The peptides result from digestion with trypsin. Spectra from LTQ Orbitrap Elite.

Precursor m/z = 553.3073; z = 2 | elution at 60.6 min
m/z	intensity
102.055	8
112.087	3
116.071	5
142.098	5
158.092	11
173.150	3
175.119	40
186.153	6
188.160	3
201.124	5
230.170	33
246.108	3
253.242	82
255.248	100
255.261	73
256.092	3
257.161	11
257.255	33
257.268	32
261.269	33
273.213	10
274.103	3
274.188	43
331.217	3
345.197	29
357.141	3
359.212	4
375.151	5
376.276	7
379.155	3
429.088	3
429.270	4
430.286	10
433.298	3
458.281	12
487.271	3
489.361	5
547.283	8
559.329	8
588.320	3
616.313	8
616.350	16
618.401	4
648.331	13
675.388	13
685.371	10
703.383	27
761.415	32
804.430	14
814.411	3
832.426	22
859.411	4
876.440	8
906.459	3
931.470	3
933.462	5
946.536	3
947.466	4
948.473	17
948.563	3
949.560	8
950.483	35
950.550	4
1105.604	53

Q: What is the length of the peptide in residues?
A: Peptide length = 8 residues.

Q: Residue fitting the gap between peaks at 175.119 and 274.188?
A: Here the gap is 99.069, a match for valine (V) with its residue mass of 99.068.

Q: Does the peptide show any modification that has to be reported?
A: Yes, record a TMT 6/10/11-plex tag on the N-terminus.

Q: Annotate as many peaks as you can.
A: 102.055 E immonium, 112.087 R-NH3 immonium, 158.092 y_1-NH3, 175.119 y_1, 230.170 tag ion, 246.108 internal-TGS, 256.092 internal-GSE-H2O, 257.161 y_2-NH3, 274.103 internal-GSE, 274.188 y_2, 345.197 b_1, 375.151 internal-TGSE, 430.286 a_2, 458.281 b_2, 547.283 y_5, 559.329 b_3, 616.350 b_4, 648.331 y_6, 675.388 a_5, 685.371 b_5-H2O, 703.383 b_5, 761.415 y_7, 804.430 a_6, 814.411 b_6-H2O, 832.426 b_6, 1105.604 p

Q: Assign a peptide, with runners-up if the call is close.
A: [TMT6plex]-DITGSEVR (very high, 99%)

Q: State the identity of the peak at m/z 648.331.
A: The ion observed at m/z 648.331 is y_6. It represents the last 6 residues (TGSEVR), charge 1+.

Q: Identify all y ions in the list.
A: y1, y2, y5, y6 and y7.